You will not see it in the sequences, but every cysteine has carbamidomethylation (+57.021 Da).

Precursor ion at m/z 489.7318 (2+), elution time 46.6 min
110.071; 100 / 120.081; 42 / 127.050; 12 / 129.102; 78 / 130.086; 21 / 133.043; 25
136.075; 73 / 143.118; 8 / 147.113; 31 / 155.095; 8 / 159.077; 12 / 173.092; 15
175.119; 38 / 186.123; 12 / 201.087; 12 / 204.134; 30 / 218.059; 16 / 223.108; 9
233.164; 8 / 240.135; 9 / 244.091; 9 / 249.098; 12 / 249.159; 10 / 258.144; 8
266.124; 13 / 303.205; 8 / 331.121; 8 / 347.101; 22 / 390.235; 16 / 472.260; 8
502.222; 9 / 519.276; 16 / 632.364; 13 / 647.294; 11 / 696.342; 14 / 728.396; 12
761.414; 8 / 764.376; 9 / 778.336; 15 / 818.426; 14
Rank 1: CGEIESVGK, 0.99
Modifications: only the fixed ones; Elemental formula: C39H67N11O16S; Precursor error: +0.3 ppm; Bond coverage: 8 of 8; Protein match: Importin-13 (Ipo13, Q8K0C1); Location: 848-856; Neutral mass: 977.449 Da; Residues the ladder does not order: none
Marked peaks:
110.071; 100 unknown / 120.081; 42 unknown / 127.050; 12 unknown / 129.102; 78 y1-H2O / 130.086; 21 y1-NH3 / 133.043; 25 a1
136.075; 73 unknown / 143.118; 8 unknown / 147.113; 31 y1 / 155.095; 8 unknown / 159.077; 12 unknown / 173.092; 15 unknown
175.119; 38 unknown / 186.123; 12 y2-H2O / 201.087; 12 unknown / 204.134; 30 y2 / 218.059; 16 b2 / 223.108; 9 unknown
233.164; 8 unknown / 240.135; 9 unknown / 244.091; 9 unknown / 249.098; 12 unknown / 249.159; 10 unknown / 258.144; 8 unknown
266.124; 13 unknown / 303.205; 8 y3 / 331.121; 8 unknown / 347.101; 22 b3 / 390.235; 16 y4 / 472.260; 8 unknown
502.222; 9 unknown / 519.276; 16 y5 / 632.364; 13 y6 / 647.294; 11 unknown / 696.342; 14 unknown / 728.396; 12 unknown
761.414; 8 y7 / 764.376; 9 unknown / 778.336; 15 unknown / 818.426; 14 y8

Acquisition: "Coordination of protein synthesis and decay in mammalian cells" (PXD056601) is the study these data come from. The biological source of the sample is Mus musculus. Proteolysis was carried out with trypsin. Instrument used: Orbitrap Exploris 480. Fragmentation used: HCD.